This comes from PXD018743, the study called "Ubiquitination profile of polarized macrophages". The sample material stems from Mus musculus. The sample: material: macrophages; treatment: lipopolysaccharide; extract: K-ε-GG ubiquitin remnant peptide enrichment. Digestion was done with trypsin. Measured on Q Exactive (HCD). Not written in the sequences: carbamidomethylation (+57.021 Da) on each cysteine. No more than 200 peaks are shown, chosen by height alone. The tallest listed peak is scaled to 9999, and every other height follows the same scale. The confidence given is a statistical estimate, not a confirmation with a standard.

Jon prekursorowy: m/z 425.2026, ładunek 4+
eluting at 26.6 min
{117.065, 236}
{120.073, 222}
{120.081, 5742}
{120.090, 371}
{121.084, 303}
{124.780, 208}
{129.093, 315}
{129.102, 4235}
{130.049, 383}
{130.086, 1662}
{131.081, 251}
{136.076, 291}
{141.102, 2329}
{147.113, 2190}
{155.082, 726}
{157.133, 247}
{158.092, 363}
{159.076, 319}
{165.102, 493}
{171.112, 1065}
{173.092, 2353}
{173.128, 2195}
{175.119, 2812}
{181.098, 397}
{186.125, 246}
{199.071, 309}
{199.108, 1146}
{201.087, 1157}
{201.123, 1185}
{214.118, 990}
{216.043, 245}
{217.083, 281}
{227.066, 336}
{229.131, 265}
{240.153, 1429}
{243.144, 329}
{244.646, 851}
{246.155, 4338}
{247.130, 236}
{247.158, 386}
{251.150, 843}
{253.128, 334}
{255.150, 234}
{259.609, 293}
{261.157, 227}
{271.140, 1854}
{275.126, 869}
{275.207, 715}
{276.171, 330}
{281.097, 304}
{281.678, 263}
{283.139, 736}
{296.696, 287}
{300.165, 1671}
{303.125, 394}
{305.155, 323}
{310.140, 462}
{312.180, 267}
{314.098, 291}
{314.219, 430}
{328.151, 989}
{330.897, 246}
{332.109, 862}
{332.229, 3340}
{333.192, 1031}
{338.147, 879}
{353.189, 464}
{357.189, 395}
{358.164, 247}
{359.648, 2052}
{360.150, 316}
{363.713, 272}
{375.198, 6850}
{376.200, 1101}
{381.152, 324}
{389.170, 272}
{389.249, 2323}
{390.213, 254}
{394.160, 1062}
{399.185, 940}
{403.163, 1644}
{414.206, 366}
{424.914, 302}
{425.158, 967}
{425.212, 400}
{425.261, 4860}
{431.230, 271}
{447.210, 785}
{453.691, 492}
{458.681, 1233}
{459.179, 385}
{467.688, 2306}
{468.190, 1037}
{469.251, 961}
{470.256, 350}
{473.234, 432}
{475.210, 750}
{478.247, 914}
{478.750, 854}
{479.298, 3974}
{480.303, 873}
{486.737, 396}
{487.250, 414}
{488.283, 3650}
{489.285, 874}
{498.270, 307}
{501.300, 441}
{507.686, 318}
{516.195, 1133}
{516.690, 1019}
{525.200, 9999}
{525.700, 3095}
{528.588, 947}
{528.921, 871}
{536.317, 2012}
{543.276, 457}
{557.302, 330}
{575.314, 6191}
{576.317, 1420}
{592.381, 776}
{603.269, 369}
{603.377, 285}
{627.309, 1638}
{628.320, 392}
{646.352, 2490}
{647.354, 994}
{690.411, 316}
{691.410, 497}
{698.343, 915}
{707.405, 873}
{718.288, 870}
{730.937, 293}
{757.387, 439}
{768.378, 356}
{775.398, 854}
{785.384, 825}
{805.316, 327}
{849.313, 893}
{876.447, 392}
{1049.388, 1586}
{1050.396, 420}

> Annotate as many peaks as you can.
525.200 b9^2; 120.081 Imm-F; 129.102 y1-H2O; 525.700 b9^2+i; 173.092 a2; 389.249 y2; 467.688 b8^2; 147.113 y1; 359.648 b6^2; 536.317 y3; 130.086 y1-NH3; 403.163 b7^2; 1049.388 b9; 458.681 b8-H2O^2; 201.087 b2; 516.195 b9-H2O^2; 394.160 b7-H2O^2; 468.190 b8^2+i; 516.690 b9-NH3^2; 338.147 b3; 718.288 b6; 332.109 int DSE; 447.210 a4; 475.210 b4; 1050.396 b9+i; 876.447 y6-NH3; 459.179 b8-H2O^2+i; 603.269 b5; 805.316 b7; 381.152 int HQD; 360.150 b6^2+i; 121.084 Imm-F+i; 314.098 int DSE-H2O

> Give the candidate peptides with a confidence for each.
AEHHQDSEDLFK[+114.0429]K (prob. 99%)

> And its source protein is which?
SUN domain-containing protein 2 (Sun2, Q8BJS4), residues 378 to 390; number of other genes with the same peptide: 1.

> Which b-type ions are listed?
b2, b3, b4, b5, b6, b7, b8 and b9.

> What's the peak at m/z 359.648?
Identity of m/z 359.648: b6^2 - the first 6 residues (AEHHQD), charge 2+.